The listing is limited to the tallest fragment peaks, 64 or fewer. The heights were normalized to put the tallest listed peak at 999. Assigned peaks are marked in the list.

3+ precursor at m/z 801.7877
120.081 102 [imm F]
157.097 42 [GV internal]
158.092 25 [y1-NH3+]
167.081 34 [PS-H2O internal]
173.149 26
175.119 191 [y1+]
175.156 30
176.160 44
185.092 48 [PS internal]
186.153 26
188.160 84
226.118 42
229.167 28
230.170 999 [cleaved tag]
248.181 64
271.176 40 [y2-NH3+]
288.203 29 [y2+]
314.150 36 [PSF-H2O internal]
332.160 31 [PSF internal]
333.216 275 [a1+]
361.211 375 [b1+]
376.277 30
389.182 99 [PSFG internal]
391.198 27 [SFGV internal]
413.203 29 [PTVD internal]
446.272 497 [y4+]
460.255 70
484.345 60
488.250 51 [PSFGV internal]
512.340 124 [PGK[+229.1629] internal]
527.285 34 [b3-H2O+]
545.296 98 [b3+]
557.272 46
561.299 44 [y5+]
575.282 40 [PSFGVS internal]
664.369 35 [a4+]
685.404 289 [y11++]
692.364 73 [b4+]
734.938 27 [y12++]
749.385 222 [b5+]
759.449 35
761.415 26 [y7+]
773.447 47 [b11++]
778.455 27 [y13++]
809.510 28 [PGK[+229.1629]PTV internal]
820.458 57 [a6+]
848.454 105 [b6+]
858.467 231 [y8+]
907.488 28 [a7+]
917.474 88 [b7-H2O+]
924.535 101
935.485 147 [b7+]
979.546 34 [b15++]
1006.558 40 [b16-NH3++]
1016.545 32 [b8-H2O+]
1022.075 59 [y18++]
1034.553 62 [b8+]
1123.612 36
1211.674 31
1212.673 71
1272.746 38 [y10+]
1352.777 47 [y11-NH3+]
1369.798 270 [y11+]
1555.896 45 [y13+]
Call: [+229.1629]-MPSFGVSVPGK[+229.1629]PTVDASLR
Confidence in the match: firm, 99%
Next best: n/a
Formula: C102[13C]8H181N25[15N]2O30S
Precursor error: +0.6 ppm
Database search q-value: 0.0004
Source protein: AHNAK nucleoprotein 2 (Ahnak2, A0A8I6AAE1)
Precursor neutral mass: 2402.341 Da
Residues the ladder does not order: P2-S3, G10-K11, T13-V14, A16-S17

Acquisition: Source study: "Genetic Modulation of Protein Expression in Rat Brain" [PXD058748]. Sample source (organism): Rattus norvegicus. Cleaved with trypsin. The instrument in this experiment was Orbitrap Fusion; ions were fragmented by HCD.